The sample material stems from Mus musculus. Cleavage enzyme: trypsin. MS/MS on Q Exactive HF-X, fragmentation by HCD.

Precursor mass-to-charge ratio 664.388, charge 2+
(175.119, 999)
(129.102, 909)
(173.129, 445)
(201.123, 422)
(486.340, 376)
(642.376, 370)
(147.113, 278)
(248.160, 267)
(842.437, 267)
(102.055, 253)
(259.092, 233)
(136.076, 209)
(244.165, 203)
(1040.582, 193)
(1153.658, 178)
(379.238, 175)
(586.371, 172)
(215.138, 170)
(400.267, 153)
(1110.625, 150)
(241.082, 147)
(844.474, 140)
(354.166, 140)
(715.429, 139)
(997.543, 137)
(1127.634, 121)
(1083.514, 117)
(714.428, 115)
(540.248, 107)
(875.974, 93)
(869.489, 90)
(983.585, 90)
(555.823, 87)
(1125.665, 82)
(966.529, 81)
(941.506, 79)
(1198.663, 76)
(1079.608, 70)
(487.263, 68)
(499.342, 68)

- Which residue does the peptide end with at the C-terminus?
  Residue: arginine (R).

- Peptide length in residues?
  Length: 11 residues.

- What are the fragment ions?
  y1 +R 175.119, y4 +VVI 486.340, y6^2 +RD 379.238, b2 +TV 201.123, b7 842.437, b8 +V 941.506, b9 +V 1040.582, b10 +I 1153.658, y7-NH3 869.489, y8-NH3 997.543, y9-NH3 1110.625, a2 173.129, a10 1125.665, E immonium 102.055

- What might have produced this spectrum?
  TVIQERDVVIR (confidence 99%)

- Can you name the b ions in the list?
  b2, b7, b8, b9 and b10.

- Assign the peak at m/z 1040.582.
  m/z 1040.582 corresponds to b9, i.e. the first 9 residues (TVIQERDVV), charge 1+.

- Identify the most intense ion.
  It is y1 at m/z 175.119: the last residue (R), charge 1+.

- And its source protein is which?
  SWI/SNF-related matrix-associated actin-dependent regulator of chromatin subfamily A containing DEAD/H box 1 (Smarcad1, Q04692), residues 442 to 452.